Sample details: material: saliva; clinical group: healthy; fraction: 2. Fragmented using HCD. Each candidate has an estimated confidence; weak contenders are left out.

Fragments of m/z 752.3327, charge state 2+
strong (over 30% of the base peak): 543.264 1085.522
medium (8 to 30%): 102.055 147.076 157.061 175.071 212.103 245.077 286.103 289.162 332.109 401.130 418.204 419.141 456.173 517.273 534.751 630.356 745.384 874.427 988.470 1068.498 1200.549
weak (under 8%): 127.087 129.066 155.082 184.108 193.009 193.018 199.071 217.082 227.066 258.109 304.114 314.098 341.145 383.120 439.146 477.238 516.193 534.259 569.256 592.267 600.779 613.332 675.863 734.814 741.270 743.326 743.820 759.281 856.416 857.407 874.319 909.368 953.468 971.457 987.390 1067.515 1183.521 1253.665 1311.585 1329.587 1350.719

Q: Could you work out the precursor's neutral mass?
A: 1502.651 Da [(m/z − 1.00728) × 2].

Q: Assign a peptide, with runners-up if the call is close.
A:
1. SSEDPNEDIVERN	99%

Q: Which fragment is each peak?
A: immonium E (102.06), a2 (147.08), b2-H2O (157.06), b2 (175.07), int(PN-CO) (184.11), int(SE-H2O) (199.07), int(PN) (212.10), int(SE) (217.08), int(ED-H2O) (227.07), int(ED) (245.08), b3-H2O (286.10), y2 (289.16), b3 (304.11), int(SED-H2O) (314.10), int(SED) (332.11), int(PNE) (341.15), b4-H2O (401.13), y3 (418.20), b4 (419.14), int(EDPN) (456.17), b5 (516.19), y4 (517.27), y9-H2O(2+) (534.26), y9-NH3(2+) (534.75), y9(2+) (543.26), int(PNEDI) (569.26), y10-NH3(2+) (592.27), y10(2+) (600.78), y5-NH3 (613.33), y5 (630.36), b7-H2O (741.27), parent-H2O(2+) (743.33), parent-NH3(2+) (743.82), y6 (745.38), b7 (759.28), y7-H2O (856.42), y7-NH3 (857.41), y7 (874.43), b9 (987.39), y8 (988.47), y9-H2O (1067.52), y9-NH3 (1068.50), y9 (1085.52), y10-NH3 (1183.52), y10 (1200.55), y11-H2O (1311.59), y11 (1329.59)

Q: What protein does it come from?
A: Immunoglobulin J chain (JCHAIN, P01591), residues 47 to 59.

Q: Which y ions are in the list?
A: y2, y3, y4, y5, y6, y7, y8, y9, y10 and y11.

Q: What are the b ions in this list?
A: b2, b3, b4, b5, b7 and b9.